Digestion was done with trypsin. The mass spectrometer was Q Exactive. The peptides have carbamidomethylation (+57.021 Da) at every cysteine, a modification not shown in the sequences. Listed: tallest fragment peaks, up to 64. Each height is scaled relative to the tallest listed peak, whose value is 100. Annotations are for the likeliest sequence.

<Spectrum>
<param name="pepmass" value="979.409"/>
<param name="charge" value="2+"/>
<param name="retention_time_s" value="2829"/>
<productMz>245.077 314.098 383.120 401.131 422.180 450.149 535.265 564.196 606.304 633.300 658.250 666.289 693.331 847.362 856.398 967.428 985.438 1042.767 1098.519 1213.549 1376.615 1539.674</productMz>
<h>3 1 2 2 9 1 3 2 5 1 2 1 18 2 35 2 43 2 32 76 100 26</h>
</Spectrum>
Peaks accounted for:
y3 +SCR	422.180
y4 +I	535.265
y5 +A	606.304
y6 +S	693.331
y7 +Y	856.398
y8 +E	985.438
y9 +L	1098.519
y10 +D	1213.549
y11 +Y	1376.615
y12 +Y	1539.674
b2 +DE	245.077
y8-H2O	967.428
b3-H2O	314.098
b4-H2O	401.131
b5-H2O	564.196
Candidate: DESSYYDLEYSAISCR
Est. probability: 0.99
Modified residues: only the fixed ones; Elemental formula: C83H120N20O33S; Matched intensity: 97%; Backbone bonds with an ion: 11 of 15; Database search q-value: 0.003; Termini: one end was not made by the enzyme